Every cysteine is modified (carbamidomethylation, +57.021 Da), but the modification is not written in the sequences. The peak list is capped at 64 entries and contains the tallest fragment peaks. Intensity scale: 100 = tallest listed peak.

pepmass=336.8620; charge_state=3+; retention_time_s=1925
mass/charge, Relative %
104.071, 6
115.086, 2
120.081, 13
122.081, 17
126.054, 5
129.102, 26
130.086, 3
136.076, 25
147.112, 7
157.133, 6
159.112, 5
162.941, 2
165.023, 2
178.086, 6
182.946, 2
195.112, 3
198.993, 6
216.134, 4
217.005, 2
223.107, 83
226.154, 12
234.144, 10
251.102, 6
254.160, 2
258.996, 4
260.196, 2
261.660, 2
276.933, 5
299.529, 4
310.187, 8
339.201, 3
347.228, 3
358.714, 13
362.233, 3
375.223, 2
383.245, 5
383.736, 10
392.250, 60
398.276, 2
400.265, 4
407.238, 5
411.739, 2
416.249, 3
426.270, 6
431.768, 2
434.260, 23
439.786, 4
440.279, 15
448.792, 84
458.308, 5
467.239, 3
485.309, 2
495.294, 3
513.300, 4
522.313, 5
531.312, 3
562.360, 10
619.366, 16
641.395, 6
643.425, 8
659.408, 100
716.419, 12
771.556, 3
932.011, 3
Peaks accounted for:
* 147.112 = y1 +K
* 234.144 = y2 +S
* 347.228 = y3 +L
* 434.260 = y4 +S
* 562.360 = y5 +K
* 659.408 = y6 +P
* 411.739 = y7++ +Y
* 129.102 = y1-H2O
* 130.086 = y1-NH3
* 216.134 = y2-H2O
* 416.249 = y4-H2O
* 641.395 = y6-H2O
* 159.112 = a2
* 426.270 = internal-PKSL
* 513.300 = internal-PKSLS
* 136.076 = Y immonium
Match: VSYPKSLSK (secure)
Formula: C46H77N11O14 | Theoretical neutral mass: 1007.5651 Da | Mass error: -1.0 ppm | Intensity explained: 33% | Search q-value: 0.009 | Source protein: Protein kinase C alpha type (PRKCA, P17252) | Order taken from the database: V1-S2

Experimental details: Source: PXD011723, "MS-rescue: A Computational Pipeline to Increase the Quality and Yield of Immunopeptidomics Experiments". Source organism: Homo sapiens. No enzymatic digestion preceded the measurement of these peptides. The peptides were measured on Orbitrap Fusion Lumos.